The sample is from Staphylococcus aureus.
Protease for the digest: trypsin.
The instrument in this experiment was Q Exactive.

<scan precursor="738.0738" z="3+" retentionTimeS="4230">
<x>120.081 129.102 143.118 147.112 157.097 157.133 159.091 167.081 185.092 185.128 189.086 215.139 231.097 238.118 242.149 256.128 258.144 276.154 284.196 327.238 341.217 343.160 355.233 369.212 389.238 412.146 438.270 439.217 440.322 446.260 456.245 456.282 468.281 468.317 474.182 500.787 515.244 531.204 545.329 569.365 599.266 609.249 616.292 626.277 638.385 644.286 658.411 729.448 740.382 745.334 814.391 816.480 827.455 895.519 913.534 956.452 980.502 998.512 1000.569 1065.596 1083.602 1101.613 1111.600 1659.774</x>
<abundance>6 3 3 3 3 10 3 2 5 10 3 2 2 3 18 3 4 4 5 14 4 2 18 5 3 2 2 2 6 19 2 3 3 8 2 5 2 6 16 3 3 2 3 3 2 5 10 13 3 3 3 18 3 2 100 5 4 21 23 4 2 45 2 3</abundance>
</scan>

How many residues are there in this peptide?
Length: 22 residues.

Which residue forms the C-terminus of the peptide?
Residue: lysine (K).

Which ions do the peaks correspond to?
m/z 147.112: y1+ +K
m/z 276.154: y2+ +E
m/z 389.238: y3+ +L
m/z 446.260: y4+ +G
m/z 545.329: y5+ +V
m/z 658.411: y6+ +I
m/z 729.448: y7+ +A
m/z 816.480: y8+ +S
m/z 913.534: y9+ +P
m/z 1000.569: y10+ +S
m/z 500.787: y10++
m/z 1101.613: y11+ +T
m/z 185.128: b2+ +AL
m/z 242.149: b3+ +G
m/z 355.233: b4+ +L
m/z 468.317: b5+ +I
m/z 569.365: b6+ +T
m/z 827.455: b8+ +EE
m/z 998.512: b10+ +NG
m/z 1111.600: b11+ +I
m/z 129.102: y1-H2O+
m/z 258.144: y2-H2O+
m/z 895.519: y9-H2O+
m/z 1083.602: y11-H2O+
m/z 980.502: b10-H2O+
m/z 157.133: a2+
m/z 327.238: a4+
m/z 440.322: a5+
m/z 157.097: internal VG
m/z 167.081: internal SP-H2O
m/z 185.092: internal SP
m/z 189.086: internal TS
m/z 215.139: internal IT
m/z 231.097: internal TE
m/z 238.118: internal PSA-H2O
m/z 256.128: internal PSA
m/z 284.196: internal LGL
m/z 341.217: internal AIVG
m/z 343.160: internal SPSA
m/z 369.212: internal PSAI
m/z 468.281: internal PSAIV
m/z 474.182: internal TEEN

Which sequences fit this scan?
ALGLITEENGITSPSAIVGLEK
Probability correct: 99%

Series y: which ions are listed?
y1, y2, y3, y4, y5, y6, y7, y8, y9, y10 and y11.

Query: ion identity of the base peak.
That peak, m/z 913.534, is y9+: the last 9 residues (PSAIVGLEK), charge 1+.

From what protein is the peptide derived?
Pyruvate kinase (pyk, Q99TG5), residues 526 to 547.